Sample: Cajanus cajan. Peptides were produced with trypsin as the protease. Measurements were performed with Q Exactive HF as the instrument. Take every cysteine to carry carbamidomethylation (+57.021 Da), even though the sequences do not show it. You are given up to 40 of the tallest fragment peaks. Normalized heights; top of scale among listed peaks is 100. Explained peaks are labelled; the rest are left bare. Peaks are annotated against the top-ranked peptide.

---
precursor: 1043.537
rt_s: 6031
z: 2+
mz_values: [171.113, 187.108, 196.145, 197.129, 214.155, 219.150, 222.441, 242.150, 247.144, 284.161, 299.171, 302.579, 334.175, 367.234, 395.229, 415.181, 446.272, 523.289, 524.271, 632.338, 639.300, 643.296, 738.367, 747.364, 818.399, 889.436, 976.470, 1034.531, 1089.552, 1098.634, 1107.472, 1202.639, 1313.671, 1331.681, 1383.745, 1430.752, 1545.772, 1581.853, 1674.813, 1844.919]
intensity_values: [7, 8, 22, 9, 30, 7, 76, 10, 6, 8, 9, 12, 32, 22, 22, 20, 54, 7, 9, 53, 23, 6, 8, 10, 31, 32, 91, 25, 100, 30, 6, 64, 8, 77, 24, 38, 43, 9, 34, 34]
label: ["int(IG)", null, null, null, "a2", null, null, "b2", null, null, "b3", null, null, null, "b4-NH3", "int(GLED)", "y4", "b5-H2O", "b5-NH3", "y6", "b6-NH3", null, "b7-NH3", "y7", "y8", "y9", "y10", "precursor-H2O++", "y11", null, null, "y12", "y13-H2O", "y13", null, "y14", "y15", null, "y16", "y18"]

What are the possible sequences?
QIGLEDVEILSAADADSLAR (99%)

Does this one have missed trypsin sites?
The peptide contains none.

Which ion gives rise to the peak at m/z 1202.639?
That peak, m/z 1202.639, is y12: the last 12 residues (ILSAADADSLAR), charge 1+.